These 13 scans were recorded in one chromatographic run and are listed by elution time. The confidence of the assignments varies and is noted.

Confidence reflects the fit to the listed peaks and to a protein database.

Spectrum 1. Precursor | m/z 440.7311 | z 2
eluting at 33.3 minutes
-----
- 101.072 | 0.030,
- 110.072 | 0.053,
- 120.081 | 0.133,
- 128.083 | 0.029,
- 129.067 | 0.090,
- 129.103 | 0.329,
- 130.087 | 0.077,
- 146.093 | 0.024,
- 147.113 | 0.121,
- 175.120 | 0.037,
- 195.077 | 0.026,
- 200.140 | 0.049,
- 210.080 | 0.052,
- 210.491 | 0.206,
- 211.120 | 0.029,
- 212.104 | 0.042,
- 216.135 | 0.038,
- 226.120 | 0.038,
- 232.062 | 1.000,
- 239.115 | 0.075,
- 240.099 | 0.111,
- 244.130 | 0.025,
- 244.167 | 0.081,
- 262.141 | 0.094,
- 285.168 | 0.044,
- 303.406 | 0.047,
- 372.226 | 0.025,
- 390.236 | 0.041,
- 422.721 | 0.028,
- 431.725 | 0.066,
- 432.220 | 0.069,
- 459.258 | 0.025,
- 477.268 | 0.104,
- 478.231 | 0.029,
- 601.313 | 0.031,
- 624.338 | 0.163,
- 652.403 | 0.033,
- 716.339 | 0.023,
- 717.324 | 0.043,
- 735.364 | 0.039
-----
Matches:
1) QQFSKDK: 0.99
Labelled peaks:
| m/z | ion |
|---|---|
| 101.072 | a1 |
| 120.081 | imm. F |
| 129.103 | y1-H2O |
| 130.087 | y1-NH3 |
| 147.113 | y1 |
| 239.115 | b2-H2O |
| 240.099 | b2-NH3 |
| 244.130 | y2-H2O |
| 262.141 | y2 |
| 372.226 | y3-H2O |
| 390.236 | y3 |
| 431.725 | p-H2O²⁺ |
| 432.220 | p-NH3²⁺ |
| 459.258 | y4-H2O |
| 477.268 | y4 |
| 478.231 | int. FSKD |
| 601.313 | b5-H2O |
| 624.338 | y5 |
| 716.339 | b6-H2O |
| 717.324 | b6-NH3 |
| 735.364 | y6-NH3 |

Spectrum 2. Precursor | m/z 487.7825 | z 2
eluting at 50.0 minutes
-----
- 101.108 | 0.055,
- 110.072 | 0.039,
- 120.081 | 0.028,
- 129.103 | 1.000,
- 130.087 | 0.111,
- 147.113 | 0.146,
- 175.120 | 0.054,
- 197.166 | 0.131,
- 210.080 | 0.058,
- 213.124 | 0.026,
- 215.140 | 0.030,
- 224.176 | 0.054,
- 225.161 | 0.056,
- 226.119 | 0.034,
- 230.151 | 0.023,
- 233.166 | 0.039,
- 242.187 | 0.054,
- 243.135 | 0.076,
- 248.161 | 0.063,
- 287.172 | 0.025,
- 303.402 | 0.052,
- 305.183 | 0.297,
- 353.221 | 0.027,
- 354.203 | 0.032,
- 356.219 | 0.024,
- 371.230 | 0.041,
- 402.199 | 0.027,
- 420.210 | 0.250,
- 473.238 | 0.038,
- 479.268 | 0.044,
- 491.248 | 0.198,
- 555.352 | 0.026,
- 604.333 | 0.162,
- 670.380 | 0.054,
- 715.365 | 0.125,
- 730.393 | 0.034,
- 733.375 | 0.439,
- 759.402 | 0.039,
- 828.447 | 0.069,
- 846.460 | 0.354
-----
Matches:
1) KLEIAN[Deamidated]GTK: 0.99
Labelled peaks:
| m/z | ion |
|---|---|
| 101.108 | a1 |
| 129.103 | y1-H2O |
| 130.087 | y1-NH3 |
| 147.113 | y1 |
| 215.140 | int. LE-CO |
| 224.176 | b2-H2O |
| 225.161 | b2-NH3 |
| 230.151 | y2-H2O |
| 242.187 | b2 |
| 243.135 | int. LE |
| 248.161 | y2 |
| 287.172 | y3-H2O |
| 305.183 | y3 |
| 353.221 | b3-H2O |
| 354.203 | b3-NH3 |
| 356.219 | int. LEI |
| 371.230 | b3 |
| 402.199 | y4-H2O |
| 420.210 | y4 |
| 473.238 | y5-H2O |
| 479.268 | p-NH3²⁺ |
| 491.248 | y5 |
| 555.352 | b5 |
| 604.333 | y6 |
| 670.380 | b6 |
| 715.365 | y7-H2O |
| 733.375 | y7 |
| 828.447 | b8 |
| 846.460 | y8 |

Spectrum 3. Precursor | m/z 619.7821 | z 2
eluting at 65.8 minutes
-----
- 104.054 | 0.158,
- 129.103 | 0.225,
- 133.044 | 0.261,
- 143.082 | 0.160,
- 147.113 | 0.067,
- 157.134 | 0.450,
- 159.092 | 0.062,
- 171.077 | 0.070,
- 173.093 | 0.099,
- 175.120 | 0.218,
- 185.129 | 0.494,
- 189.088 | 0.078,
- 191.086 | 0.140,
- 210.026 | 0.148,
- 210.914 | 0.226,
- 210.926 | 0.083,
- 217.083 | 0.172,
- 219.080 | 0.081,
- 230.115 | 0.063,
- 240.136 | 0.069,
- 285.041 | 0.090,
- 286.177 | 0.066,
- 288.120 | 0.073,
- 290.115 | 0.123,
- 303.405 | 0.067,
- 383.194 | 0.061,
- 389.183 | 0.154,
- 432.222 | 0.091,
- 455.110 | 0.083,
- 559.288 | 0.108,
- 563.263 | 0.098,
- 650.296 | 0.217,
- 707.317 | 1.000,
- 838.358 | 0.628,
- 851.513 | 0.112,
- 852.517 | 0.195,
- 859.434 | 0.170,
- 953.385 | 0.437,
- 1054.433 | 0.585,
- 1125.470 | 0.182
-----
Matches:
1) LATDMGSMQER: 0.99
Labelled peaks:
| m/z | ion |
|---|---|
| 104.054 | imm. M |
| 157.134 | a2 |
| 173.093 | int. AT |
| 175.120 | y1 |
| 185.129 | b2 |
| 189.088 | int. TD-CO |
| 191.086 | int. SM-CO |
| 217.083 | int. TD |
| 219.080 | int. SM |
| 286.177 | b3 |
| 288.120 | int. ATD |
| 383.194 | b4-H2O |
| 432.222 | y3 |
| 563.263 | y4 |
| 650.296 | y5 |
| 707.317 | y6 |
| 838.358 | y7 |
| 953.385 | y8 |
| 1054.433 | y9 |
| 1125.470 | y10 |

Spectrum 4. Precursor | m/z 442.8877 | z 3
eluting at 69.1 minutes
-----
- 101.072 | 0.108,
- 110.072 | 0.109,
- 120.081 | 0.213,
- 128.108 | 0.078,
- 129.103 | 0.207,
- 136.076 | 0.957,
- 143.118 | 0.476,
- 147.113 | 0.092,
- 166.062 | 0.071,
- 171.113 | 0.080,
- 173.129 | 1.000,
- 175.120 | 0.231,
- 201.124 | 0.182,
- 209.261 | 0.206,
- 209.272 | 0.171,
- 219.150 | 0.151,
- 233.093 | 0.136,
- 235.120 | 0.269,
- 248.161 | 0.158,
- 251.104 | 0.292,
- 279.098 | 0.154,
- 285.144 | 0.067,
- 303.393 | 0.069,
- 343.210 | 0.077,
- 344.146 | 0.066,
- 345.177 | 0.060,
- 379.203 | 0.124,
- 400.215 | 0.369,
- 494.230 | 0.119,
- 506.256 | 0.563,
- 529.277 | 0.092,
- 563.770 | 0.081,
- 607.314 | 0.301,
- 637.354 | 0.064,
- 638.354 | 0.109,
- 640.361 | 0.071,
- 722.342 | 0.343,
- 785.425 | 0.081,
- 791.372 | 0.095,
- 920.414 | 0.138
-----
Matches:
1) TVDPDGTYFRR: 0.75
Labelled peaks:
| m/z | ion |
|---|---|
| 120.081 | imm. F |
| 136.076 | imm. Y |
| 173.129 | a2 |
| 175.120 | y1 |
| 201.124 | b2 |
| 400.215 | y6²⁺ |
| 506.256 | y8²⁺ |
| 563.770 | y9²⁺ |

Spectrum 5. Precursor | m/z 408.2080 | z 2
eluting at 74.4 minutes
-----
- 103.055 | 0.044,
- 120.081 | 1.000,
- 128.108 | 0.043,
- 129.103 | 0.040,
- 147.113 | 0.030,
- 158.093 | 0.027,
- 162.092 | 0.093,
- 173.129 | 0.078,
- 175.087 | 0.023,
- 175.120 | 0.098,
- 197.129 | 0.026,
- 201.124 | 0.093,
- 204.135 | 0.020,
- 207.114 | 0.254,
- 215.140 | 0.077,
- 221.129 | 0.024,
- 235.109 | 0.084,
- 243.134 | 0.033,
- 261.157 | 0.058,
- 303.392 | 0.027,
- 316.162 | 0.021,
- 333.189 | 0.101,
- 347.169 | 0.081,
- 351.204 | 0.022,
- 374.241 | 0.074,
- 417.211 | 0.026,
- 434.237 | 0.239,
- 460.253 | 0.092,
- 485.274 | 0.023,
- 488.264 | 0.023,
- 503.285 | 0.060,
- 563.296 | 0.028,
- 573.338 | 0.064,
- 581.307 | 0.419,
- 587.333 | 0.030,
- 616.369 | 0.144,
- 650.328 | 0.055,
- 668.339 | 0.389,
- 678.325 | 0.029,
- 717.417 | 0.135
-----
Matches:
1) FSFTGTR: 0.99
Labelled peaks:
| m/z | ion |
|---|---|
| 120.081 | imm. F |
| 158.093 | y1-NH3 |
| 175.120 | y1 |
| 207.114 | a2 |
| 235.109 | b2 |
| 316.162 | y3-NH3 |
| 333.189 | y3 |
| 417.211 | y4-NH3 |
| 434.237 | y4 |
| 563.296 | y5-H2O |
| 581.307 | y5 |
| 650.328 | y6-H2O |
| 668.339 | y6 |

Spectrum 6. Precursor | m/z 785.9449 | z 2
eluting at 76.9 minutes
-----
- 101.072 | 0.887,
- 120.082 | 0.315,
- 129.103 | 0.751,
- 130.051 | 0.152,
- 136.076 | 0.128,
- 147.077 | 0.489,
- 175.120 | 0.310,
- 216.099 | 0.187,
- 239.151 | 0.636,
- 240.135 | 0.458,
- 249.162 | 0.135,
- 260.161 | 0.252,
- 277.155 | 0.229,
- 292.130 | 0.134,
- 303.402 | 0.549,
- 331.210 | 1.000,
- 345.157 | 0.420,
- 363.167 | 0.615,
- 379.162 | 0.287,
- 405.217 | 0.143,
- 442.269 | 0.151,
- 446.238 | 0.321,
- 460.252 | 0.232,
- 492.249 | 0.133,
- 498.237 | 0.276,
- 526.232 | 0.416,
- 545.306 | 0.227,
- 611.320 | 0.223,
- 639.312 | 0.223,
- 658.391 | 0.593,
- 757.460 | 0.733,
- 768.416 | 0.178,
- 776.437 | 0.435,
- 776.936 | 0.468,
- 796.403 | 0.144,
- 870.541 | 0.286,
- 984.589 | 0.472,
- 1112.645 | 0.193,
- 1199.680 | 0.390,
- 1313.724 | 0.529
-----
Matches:
1) QKNSQNIVLVDGVR picked at isotope +1: 0.99
Labelled peaks:
| m/z | ion |
|---|---|
| 101.072 | a1 |
| 175.120 | y1 |
| 216.099 | int. SQ |
| 239.151 | b2-H2O |
| 240.135 | b2-NH3 |
| 331.210 | y3 |
| 446.238 | y4 |
| 545.306 | y5 |
| 658.391 | y6 |
| 757.460 | y7 |
| 776.437 | p-H2O²⁺ |
| 776.936 | p-NH3²⁺ |
| 796.403 | b7-NH3 |
| 870.541 | y8 |
| 984.589 | y9 |
| 1112.645 | y10 |
| 1199.680 | y11 |
| 1313.724 | y12 |

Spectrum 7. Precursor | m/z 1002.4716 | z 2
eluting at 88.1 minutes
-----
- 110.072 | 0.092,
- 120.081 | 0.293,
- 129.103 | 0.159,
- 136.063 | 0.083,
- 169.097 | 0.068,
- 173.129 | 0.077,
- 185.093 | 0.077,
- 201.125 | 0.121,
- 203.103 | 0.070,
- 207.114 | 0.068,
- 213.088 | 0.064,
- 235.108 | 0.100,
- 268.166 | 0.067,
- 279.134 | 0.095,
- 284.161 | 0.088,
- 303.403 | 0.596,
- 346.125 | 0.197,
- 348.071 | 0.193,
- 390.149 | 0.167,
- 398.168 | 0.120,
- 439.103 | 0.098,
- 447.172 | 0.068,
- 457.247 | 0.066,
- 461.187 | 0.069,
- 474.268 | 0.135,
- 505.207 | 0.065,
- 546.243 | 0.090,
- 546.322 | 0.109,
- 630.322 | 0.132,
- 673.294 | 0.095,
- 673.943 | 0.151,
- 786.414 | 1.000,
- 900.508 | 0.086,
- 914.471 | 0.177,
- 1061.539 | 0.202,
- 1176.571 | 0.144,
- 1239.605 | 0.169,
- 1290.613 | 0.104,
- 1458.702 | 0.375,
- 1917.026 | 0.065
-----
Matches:
1) VTTEDPANDFQPNTGRLE: 0.90
Labelled peaks:
| m/z | ion |
|---|---|
| 120.081 | imm. F |
| 169.097 | int. PA |
| 173.129 | a2 |
| 185.093 | int. DP-CO |
| 201.125 | b2 |
| 203.103 | int. TT |
| 213.088 | int. DP |
| 284.161 | b3-H2O |
| 346.125 | int. TED |
| 398.168 | int. DPAN |
| 447.172 | int. TTED |
| 457.247 | y4-NH3 |
| 474.268 | y4 |
| 505.207 | int. NDFQ |
| 546.243 | b5 |
| 673.294 | int. PANDFQ |
| 786.414 | y7 |
| 914.471 | y8 |
| 1061.539 | y9 |
| 1176.571 | y10 |
| 1290.613 | y11 |
| 1458.702 | y13 |

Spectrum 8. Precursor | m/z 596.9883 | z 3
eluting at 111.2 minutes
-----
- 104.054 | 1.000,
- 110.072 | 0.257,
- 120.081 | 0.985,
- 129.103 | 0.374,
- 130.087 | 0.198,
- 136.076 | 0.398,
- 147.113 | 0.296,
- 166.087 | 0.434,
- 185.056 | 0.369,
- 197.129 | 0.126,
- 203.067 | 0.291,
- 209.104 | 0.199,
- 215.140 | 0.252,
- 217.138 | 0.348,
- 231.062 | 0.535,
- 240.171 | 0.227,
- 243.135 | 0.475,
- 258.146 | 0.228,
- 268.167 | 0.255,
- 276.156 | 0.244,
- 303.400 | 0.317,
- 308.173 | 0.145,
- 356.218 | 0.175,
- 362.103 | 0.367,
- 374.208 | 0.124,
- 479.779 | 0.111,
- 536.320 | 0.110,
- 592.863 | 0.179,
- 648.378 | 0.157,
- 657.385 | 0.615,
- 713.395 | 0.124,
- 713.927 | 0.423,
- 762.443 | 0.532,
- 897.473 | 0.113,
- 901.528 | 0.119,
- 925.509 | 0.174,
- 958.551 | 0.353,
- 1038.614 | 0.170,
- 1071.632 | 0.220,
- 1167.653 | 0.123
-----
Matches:
1) DDMIELLGPRPFKEK picked at isotope +1: 0.99
Labelled peaks:
| m/z | ion |
|---|---|
| 104.054 | imm. M |
| 120.081 | imm. F |
| 129.103 | y1-H2O |
| 130.087 | y1-NH3 |
| 147.113 | y1 |
| 203.067 | a2 |
| 215.140 | int. IE-CO |
| 231.062 | b2 |
| 243.135 | int. IE |
| 258.146 | y2-H2O |
| 268.167 | int. LGP |
| 276.156 | y2 |
| 356.218 | int. IEL |
| 362.103 | b3 |
| 479.779 | y8²⁺ |
| 536.320 | y9²⁺ |
| 592.863 | y10²⁺ |
| 648.378 | y5 |
| 657.385 | y11²⁺ |
| 713.927 | y12²⁺ |
| 901.528 | y7 |
| 958.551 | y8 |
| 1071.632 | y9 |

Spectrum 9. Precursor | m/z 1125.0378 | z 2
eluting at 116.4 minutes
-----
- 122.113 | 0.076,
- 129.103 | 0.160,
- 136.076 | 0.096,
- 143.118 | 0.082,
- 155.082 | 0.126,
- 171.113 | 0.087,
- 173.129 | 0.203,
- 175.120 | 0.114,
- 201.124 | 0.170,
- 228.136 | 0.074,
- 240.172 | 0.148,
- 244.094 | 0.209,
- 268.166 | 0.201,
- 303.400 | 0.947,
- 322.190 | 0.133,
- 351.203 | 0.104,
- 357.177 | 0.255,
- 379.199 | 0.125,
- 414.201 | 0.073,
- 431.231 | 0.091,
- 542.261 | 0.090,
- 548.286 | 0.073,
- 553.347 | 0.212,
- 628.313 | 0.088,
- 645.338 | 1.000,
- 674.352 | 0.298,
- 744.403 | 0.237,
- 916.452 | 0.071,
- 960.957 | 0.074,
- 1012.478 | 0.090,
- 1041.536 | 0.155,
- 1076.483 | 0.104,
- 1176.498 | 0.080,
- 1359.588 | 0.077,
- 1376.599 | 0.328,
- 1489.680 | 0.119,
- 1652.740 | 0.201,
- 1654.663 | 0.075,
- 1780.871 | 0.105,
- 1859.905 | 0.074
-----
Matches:
1) TVEPGIYIGQDC[Carbamidomethyl]GDVPPEFR: 0.99
Labelled peaks:
| m/z | ion |
|---|---|
| 136.076 | imm. Y |
| 143.118 | int. GI-CO |
| 155.082 | int. PG |
| 171.113 | int. GI |
| 173.129 | a2 |
| 175.120 | y1 |
| 201.124 | b2 |
| 244.094 | int. QD |
| 268.166 | int. PGI |
| 322.190 | y2 |
| 414.201 | int. IGQD |
| 431.231 | int. PGIY |
| 548.286 | y4 |
| 628.313 | y5-NH3 |
| 645.338 | y5 |
| 744.403 | y6 |
| 916.452 | y8 |
| 1041.536 | b10-NH3 |
| 1076.483 | y9 |
| 1359.588 | y12-NH3 |
| 1376.599 | y12 |
| 1489.680 | y13 |
| 1652.740 | y14 |

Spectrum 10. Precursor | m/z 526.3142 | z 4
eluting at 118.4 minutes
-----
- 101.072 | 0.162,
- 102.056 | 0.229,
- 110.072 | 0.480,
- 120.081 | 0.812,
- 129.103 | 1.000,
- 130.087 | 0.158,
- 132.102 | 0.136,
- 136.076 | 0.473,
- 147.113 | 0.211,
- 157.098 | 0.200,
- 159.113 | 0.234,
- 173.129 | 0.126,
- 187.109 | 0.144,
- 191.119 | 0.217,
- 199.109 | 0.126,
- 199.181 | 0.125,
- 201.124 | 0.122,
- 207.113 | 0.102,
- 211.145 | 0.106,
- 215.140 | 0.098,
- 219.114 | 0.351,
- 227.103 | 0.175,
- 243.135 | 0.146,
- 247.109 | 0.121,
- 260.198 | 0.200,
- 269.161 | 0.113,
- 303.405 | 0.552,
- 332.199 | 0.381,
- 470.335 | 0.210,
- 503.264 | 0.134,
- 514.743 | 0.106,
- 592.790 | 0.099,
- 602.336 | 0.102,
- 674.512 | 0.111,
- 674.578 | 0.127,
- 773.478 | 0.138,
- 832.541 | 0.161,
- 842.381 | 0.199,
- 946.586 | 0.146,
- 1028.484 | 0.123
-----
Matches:
1) FALLQPELEINPKHPIIK picked at isotope +2: 0.90
Labelled peaks:
| m/z | ion |
|---|---|
| 101.072 | imm. Q |
| 102.056 | imm. E |
| 110.072 | imm. H |
| 120.081 | imm. F |
| 129.103 | y1-H2O |
| 130.087 | y1-NH3 |
| 147.113 | y1 |
| 191.119 | a2 |
| 219.114 | b2 |
| 260.198 | y2 |
| 332.199 | b3 |
| 470.335 | y4 |
| 832.541 | y7 |
| 946.586 | y8 |

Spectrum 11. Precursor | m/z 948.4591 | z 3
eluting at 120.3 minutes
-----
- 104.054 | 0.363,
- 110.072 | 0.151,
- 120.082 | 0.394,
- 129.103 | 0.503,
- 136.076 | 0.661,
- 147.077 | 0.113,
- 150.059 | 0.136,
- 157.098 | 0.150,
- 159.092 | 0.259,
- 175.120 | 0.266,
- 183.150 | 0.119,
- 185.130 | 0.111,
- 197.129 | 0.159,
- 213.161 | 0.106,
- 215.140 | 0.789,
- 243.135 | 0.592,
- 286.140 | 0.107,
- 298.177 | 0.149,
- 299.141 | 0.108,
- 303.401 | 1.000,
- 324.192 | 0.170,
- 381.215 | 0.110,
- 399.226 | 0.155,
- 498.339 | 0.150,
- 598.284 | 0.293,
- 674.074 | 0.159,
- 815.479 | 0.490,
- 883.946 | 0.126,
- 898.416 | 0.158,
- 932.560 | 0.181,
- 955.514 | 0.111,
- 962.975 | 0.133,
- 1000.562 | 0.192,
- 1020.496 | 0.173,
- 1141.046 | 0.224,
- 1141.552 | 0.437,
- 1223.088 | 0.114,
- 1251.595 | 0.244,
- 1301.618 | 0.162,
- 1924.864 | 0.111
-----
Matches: not identified

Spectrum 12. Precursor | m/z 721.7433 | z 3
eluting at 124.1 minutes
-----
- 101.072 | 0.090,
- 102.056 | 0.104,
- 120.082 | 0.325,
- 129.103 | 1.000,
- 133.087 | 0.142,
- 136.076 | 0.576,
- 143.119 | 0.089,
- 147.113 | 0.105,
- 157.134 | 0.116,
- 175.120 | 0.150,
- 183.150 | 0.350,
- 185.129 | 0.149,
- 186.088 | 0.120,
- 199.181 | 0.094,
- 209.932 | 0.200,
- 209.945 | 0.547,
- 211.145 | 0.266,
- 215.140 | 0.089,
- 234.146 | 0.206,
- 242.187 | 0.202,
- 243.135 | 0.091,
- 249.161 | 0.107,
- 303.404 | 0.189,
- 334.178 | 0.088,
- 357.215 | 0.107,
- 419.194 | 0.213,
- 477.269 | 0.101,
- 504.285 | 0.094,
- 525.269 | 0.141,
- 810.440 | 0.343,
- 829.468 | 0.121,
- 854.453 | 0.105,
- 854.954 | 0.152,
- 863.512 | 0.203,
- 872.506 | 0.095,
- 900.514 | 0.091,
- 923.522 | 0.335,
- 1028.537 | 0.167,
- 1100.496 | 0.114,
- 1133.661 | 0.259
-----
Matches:
1) LKDFPIANEPILGYLKDSK picked at isotope +2: 0.99
Labelled peaks:
| m/z | ion |
|---|---|
| 102.056 | imm. E |
| 120.082 | imm. F |
| 129.103 | y1-H2O |
| 136.076 | imm. Y |
| 147.113 | y1 |
| 234.146 | y2 |
| 242.187 | b2 |
| 334.178 | int. LGY |
| 357.215 | b3 |
| 477.269 | y4 |
| 504.285 | b4 |
| 525.269 | int. PIANE |
| 810.440 | y7 |
| 829.468 | y15²⁺ |
| 923.522 | y8 |
| 1028.537 | b9 |
| 1133.661 | y10 |

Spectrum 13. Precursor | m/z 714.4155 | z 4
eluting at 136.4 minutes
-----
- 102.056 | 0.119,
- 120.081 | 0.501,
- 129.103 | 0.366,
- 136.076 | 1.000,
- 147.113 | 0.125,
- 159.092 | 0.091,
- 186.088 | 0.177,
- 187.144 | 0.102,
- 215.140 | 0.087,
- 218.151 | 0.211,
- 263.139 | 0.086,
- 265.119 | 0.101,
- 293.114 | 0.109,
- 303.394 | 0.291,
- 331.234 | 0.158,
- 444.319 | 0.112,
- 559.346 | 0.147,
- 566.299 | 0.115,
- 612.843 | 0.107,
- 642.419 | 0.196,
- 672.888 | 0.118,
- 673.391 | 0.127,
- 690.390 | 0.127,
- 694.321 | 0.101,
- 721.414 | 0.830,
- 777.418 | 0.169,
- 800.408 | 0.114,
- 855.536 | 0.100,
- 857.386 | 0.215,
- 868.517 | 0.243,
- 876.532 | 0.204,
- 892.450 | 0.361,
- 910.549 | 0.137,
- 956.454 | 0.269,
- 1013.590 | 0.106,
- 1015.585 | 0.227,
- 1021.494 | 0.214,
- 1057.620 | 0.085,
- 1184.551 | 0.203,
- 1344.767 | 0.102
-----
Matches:
1) VLKGDILEFLGQVPPGTNVPHPTLLAK picked at isotope +1: 0.90
Labelled peaks:
| m/z | ion |
|---|---|
| 102.056 | imm. E |
| 120.081 | imm. F |
| 129.103 | y1-H2O |
| 147.113 | y1 |
| 218.151 | y2 |
| 331.234 | y3 |
| 444.319 | y4 |
| 566.299 | int. PPGTNV |
| 642.419 | y6 |
| 672.888 | y13²⁺ |
| 673.391 | y13²⁺ isotope |
| 721.414 | y14²⁺ |
| 868.517 | b8 |
| 876.532 | y8 |
| 1015.585 | b9 |
| 1344.767 | y13 |

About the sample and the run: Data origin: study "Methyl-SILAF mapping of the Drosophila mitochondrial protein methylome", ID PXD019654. Sample: Drosophila melanogaster. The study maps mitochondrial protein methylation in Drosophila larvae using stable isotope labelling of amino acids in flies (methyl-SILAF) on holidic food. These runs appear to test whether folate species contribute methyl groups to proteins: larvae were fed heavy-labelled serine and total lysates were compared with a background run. Peptides were produced with trypsin as the protease. The experiment used HCD for fragmentation.